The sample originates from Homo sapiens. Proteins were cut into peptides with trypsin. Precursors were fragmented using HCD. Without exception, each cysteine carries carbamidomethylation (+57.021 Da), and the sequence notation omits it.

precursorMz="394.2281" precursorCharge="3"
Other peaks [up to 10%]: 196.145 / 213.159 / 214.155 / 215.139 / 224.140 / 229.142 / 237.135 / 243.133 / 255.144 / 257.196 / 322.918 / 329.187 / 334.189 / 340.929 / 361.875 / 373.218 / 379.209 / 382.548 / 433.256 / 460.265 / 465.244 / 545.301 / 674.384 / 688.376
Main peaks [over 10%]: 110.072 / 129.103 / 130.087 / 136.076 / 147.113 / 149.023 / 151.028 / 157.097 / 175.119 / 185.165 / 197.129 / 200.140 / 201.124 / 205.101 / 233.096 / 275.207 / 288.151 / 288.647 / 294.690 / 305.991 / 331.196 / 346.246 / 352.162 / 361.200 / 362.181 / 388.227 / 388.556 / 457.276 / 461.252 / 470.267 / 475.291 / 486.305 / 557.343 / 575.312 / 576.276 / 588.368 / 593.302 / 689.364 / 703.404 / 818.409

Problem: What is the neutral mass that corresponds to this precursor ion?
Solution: Computed: 1179.662 Da. Method: (m/z − 1.00728) × 3.

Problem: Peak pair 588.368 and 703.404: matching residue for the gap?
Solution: Gap of 115.036 observed, consistent with residue mass 115.027 for aspartate (D).

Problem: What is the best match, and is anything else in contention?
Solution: QIHVDIEAKK (near certain, 99%)

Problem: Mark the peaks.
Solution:
mz,ion
129.10,y1-H2O
576.28,b5-NH3
388.56,prec-NH3^3+
288.15,b5-H2O^2+
475.29,y4
362.18,b3-NH3
346.25,y3
147.11,y1
361.20,b3-H2O
110.07,Imm-H
200.14,internal AK
470.27,y8^2+
388.23,prec-H2O^3+
457.28,y4-H2O
294.69,y5^2+
130.09,y1-NH3
703.40,y6
689.36,b6-NH3
593.30,b5
461.25,b4-NH3
288.65,b5-NH3^2+
275.21,y2
352.16,internal HVD
588.37,y5
818.41,b7-NH3
237.14,internal HV
214.16,a2
688.38,b6-H2O
243.13,internal IE
229.14,y4-H2O^2+
224.14,b2-H2O
379.21,b3
460.27,b4-H2O
465.24,internal IHVD
215.14,internal IE-CO
257.20,y2-H2O

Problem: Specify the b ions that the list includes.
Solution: b3 and b5.

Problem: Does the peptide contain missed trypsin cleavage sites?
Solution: Yes; the enzyme missed 1, after K9.